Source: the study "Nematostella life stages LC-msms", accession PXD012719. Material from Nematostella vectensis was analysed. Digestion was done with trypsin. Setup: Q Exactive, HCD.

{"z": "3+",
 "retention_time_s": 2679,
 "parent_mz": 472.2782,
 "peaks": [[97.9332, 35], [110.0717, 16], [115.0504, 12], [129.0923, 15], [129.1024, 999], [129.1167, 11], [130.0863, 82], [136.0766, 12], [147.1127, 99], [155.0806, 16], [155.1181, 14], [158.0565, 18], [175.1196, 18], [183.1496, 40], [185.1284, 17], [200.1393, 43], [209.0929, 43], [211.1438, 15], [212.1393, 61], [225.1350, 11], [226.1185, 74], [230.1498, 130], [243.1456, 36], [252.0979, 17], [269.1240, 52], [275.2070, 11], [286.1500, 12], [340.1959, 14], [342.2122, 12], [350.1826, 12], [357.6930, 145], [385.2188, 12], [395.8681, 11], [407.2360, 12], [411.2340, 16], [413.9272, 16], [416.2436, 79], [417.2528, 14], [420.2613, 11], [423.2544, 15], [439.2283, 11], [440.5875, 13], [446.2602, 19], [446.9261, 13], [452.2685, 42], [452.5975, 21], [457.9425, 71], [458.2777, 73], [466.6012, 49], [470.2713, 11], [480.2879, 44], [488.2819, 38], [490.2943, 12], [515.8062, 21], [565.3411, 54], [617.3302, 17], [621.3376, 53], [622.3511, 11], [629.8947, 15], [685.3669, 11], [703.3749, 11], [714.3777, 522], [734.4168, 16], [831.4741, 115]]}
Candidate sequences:
1) [Carbamyl]-NKVAKPLMNTKK	more likely than not
Marked peaks: 147.11 [y(1)] | 275.21 [y(2)] | 490.29 [y(4)] | 621.34 [y(5)] | 734.42 [y(6)] | 831.47 [y(7)] | 416.24 [y(7)^2] | 480.29 [y(8)^2] | 515.81 [y(9)^2] | 565.34 [y(10)^2] | 158.06 [b(1)] | 286.15 [b(2)] | 385.22 [b(3)] | 129.10 [y(1)-H2O] | 130.09 [y(1)-NH3] | 407.24 [y(7)-H2O^2] | 269.12 [b(2)-NH3] | 439.23 [b(4)-NH3] | 466.60 [precursor-NH3^3] | 685.37 [internal PLMNTK]